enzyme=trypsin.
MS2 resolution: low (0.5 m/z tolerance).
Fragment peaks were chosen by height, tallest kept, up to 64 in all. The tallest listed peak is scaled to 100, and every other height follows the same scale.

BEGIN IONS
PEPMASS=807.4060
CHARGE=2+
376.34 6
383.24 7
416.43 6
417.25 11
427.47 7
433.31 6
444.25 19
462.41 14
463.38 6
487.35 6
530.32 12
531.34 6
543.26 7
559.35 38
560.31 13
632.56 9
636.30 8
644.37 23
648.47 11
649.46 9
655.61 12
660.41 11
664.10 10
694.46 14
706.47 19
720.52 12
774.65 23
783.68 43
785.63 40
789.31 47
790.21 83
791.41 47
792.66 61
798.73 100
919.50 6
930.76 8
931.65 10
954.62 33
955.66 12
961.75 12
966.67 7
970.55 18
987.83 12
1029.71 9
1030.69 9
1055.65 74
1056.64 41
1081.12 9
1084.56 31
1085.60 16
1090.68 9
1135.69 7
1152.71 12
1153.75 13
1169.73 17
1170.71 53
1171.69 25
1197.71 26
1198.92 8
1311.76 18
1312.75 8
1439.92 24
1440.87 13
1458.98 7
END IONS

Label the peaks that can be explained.
417.25 y3 | 530.32 y4 | 644.37 y5 | 954.62 y7 | 1055.65 y8 | 1170.71 y9 | 664.10 y10²⁺ | 1439.92 y11 | 444.25 b4 | 559.35 b5 | 660.41 b6 | 970.55 b8 | 1084.56 b9 | 1197.71 b10 | 1311.76 b11 | 1152.71 y9-H2O | 427.47 b4-NH3 | 416.43 a4 | 1169.73 a10 | 720.52 y11²⁺ or b12²⁺ | 798.73 p-H2O²⁺ | 560.31 b5 isotope | 955.66 y7 isotope | 1056.64 y8 isotope | 1085.60 b9 isotope | 1171.69 y9 isotope | 1312.75 b11 isotope | 1440.87 y11 isotope

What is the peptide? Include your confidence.
SSLRDTYFNINQR (prob. 0.99)

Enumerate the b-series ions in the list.
b4, b5, b6, b8, b9, b10 and b11.

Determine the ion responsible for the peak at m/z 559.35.
Peak at m/z 559.35, assigned b5: the first 5 residues (SSLRD), charge 1+.